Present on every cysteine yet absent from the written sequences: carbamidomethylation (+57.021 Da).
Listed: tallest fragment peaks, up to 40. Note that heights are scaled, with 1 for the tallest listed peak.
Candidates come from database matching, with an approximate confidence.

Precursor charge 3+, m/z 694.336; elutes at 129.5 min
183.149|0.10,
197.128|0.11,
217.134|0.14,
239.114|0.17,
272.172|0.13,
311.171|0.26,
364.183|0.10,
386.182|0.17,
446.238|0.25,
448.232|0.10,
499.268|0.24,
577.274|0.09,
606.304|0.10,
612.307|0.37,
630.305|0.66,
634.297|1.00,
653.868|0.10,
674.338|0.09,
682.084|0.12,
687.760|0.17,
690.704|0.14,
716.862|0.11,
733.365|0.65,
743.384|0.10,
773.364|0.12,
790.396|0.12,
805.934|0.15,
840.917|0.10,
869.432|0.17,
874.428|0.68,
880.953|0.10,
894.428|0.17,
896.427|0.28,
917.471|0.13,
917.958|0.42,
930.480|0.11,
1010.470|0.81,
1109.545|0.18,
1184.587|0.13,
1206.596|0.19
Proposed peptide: THFLMPFPVNYVGECIR as its M+1 isotope (confidence 0.90)
PTMs: only the fixed ones
Molecular formula: C96H142N24O24S2
Explained intensity: 64%
Protein match: Presequence protease, mitochondrial (PITRM1, Q5JRX3)
Location: 855-871
Precursor neutral mass: 2079.986 Da (M+1 peak)
Residues whose order the peaks leave open: T1-H2, C15-R17
Fragment matches: 448.232 [y3], 577.274 [y4], 634.297 [y5], 733.365 [y6], 896.427 [y7], 1010.470 [y8], 1109.545 [y9], 1206.596 [y10], 239.114 [b2], 386.182 [b3], 499.268 [b4], 630.305 [b5], 364.183 [b6(2+)], 874.428 [b7], 1184.587 [b10], 674.338 [b11(2+)], 716.862 [y12-H2O(2+)], 197.128 [int. PV], 311.171 [int. PVN]

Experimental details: The sample was obtained from Homo sapiens. Sample conditions: run type: fraction series; material: cell lysate tryptic digest; method: 2D SCX-RP UHPLC-MS/MS, long gradients; fraction: SCX 500 mM salt step. The protease here was trypsin. Fragmentation was carried out by HCD.